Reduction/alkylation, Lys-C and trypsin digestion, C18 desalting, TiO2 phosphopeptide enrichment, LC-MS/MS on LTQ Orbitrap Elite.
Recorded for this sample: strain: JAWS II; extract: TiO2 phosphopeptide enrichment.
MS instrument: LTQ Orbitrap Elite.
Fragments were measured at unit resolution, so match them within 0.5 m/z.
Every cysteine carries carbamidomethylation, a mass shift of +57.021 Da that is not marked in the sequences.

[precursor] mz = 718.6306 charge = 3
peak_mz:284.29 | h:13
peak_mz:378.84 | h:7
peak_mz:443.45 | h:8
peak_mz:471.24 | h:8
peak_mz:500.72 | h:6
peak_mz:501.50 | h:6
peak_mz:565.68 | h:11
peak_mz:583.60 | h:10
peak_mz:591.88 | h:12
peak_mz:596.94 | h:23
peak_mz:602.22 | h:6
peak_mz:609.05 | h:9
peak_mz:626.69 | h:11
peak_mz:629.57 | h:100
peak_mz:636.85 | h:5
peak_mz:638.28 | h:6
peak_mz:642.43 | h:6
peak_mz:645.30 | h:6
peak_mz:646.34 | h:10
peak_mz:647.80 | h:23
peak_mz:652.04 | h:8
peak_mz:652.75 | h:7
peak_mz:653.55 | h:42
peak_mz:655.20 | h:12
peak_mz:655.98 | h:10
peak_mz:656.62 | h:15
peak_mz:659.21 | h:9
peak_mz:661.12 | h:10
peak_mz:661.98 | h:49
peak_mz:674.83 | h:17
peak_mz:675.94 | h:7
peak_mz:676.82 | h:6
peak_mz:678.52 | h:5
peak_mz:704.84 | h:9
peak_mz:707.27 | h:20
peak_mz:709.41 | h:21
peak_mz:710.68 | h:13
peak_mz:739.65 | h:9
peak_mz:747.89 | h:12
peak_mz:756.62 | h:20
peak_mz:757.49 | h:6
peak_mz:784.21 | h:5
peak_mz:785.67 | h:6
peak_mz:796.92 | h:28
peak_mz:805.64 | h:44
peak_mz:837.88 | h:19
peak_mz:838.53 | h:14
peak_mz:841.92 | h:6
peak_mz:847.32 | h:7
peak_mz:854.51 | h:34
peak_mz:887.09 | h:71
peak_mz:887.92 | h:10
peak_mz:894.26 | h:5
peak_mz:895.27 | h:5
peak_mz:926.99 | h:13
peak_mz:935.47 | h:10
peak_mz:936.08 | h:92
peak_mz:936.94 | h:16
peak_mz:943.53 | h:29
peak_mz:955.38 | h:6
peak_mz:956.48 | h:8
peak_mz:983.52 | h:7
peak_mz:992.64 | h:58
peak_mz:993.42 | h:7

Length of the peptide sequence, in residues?
17 amino acid residues.

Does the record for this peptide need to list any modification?
Yes, list phosphorylation on S6 and phosphorylation on S7.

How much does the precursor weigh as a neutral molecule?
2152.870 Da = 3 × (m/z − 1.00728).

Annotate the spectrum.
mz,ion
471.24,y4
756.62,y6 +ER
378.84,y6^2
500.72,y8^2 +DE
565.68,y9^2 +E
796.92,y12^2 +S[Phospho]S[Phospho]E
854.51,y13^2 +D
936.08,y14^2 +Y
992.64,y15^2 +L
661.98,y15^3
284.29,b3 +GLL
747.89,y12-H3PO4^2
805.64,y13-H3PO4^2
887.09,y14-H3PO4^2
943.53,y15-H3PO4^2
841.92,b14-H3PO4^2
955.38,b16-H3PO4^2
629.57,y10^2 or y15-H3PO4^3
757.49,y6 13C

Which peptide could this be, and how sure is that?
GLLYDS[Phospho]S[Phospho]EEDEERPARK
Confidence in the match: 0.99
Next best: none close

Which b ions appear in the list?
b3.

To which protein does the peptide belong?
DNA replication licensing factor MCM2 (Mcm2, P97310), residues 134 to 150.